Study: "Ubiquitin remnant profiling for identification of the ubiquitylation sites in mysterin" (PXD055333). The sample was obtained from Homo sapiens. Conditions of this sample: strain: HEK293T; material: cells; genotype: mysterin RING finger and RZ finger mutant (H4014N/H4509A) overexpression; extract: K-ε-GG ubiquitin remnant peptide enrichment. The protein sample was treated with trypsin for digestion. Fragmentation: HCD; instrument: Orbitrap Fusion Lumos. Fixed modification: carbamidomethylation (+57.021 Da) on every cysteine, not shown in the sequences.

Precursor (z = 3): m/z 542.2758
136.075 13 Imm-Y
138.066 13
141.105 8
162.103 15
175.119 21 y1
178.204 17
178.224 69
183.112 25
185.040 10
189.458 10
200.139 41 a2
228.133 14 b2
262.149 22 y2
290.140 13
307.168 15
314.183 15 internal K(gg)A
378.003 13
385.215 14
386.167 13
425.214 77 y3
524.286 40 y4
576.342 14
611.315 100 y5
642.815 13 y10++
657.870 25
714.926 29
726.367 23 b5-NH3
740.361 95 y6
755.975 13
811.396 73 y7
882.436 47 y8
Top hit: QVLCK(gg)AAESVYSR (very strong)
Matched intensity: 65%; Protein's organism: Homo sapiens; Precursor neutral mass: 1623.806 Da; Stretches of unproven order: Q1-V2, C4-K5